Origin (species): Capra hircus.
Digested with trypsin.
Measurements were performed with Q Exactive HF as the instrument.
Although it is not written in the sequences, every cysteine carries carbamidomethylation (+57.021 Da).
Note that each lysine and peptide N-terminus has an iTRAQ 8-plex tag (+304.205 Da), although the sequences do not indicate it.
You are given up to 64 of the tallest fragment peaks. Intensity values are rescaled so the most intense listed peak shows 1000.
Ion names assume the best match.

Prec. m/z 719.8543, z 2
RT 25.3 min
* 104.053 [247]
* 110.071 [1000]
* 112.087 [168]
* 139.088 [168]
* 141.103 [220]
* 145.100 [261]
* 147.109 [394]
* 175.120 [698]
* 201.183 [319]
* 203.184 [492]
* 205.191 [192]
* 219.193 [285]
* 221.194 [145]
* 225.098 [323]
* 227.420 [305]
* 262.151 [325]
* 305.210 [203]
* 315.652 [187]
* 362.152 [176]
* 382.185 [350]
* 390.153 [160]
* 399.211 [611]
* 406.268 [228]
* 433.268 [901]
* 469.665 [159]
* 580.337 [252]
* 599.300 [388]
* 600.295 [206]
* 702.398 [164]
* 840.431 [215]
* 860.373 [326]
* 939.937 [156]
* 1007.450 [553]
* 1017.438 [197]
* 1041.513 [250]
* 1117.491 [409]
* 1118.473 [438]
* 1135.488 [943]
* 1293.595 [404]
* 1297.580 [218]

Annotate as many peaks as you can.
175.12 y1
262.15 y2
399.21 y3
599.30 y5
433.27 b1
580.34 b2
840.43 b4
382.19 y3-NH3
104.05 imm(M)
110.07 imm(H)
112.09 imm(R-NH3)

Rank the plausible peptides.
1. QFMEAEHSR - very strong, 98%

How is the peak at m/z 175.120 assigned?
The ion y1 accounts for m/z 175.120: the last residue (R), charge 1+.